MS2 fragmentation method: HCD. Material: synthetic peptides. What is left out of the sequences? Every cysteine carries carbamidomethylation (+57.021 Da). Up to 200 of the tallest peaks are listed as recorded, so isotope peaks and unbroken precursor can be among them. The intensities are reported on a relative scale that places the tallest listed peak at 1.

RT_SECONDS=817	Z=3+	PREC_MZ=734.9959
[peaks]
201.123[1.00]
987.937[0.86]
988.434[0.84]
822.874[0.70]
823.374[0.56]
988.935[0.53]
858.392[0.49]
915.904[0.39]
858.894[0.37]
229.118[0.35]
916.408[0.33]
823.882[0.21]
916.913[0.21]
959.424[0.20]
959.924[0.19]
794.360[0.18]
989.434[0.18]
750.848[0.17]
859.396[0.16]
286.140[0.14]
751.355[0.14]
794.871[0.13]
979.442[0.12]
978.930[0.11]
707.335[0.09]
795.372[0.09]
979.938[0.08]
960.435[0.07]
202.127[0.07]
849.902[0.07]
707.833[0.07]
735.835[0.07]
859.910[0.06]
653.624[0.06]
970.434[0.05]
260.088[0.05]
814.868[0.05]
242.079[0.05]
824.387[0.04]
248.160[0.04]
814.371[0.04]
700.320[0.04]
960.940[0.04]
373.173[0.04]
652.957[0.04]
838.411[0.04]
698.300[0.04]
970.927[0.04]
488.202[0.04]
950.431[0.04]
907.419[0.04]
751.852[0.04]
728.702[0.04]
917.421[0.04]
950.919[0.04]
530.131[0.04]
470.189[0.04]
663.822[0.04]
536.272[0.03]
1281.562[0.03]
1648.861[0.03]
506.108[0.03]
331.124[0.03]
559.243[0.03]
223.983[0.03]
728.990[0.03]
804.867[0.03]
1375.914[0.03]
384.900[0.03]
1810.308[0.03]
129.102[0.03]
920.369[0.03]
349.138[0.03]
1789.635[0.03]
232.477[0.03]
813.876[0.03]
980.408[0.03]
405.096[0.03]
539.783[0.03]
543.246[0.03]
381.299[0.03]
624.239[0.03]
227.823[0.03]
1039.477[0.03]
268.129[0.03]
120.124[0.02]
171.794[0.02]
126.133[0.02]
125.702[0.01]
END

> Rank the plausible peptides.
DLGSDAGSSSSSSRASSQSNSTK, probability 0.99

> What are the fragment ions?
248.16 y2, 536.27 y5, 663.82 y13++, 707.34 y14++, 750.85 y15++, 794.36 y16++, 822.87 y17++, 858.39 y18++, 915.90 y19++, 959.42 y20++, 987.94 y21++, 229.12 b2, 286.14 b3, 373.17 b4, 488.20 b5, 559.24 b6, 129.10 y1-H2O, 813.88 y17-H2O++, 814.37 y17-NH3++, 950.43 y20-H2O++, 950.92 y20-NH3++, 978.93 y21-H2O++, 268.13 b3-H2O, 470.19 b5-H2O, 201.12 a2, 728.99 precursor-H2O+++, 242.08 internal GSD-H2O, 260.09 internal GSD, 331.12 internal GSDA, 349.14 internal SSSS, 202.13 a2 13C, 707.83 y14++ 13C, 751.36 y15++ 13C, 751.85 y15++ 13C2, 814.87 y17-NH3++ 13C, 823.37 y17++ 13C, 823.88 y17++ 13C2, 824.39 y17++ 13C3, 858.89 y18++ 13C, 859.40 y18++ 13C2, 916.41 y19++ 13C, 916.91 y19++ 13C2, 917.42 y19++ 13C3, 959.92 y20++ 13C, 988.43 y21++ 13C, 988.94 y21++ 13C2, 989.43 y21++ 13C3

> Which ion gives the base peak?
Assignment for m/z 201.123: a2, i.e. the first 2 residues (DL), charge 1+, minus CO.

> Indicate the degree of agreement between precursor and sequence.
We calculate m/z 734.9950, so the error is +1.2 ppm.

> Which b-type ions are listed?
b2, b3, b4, b5 and b6.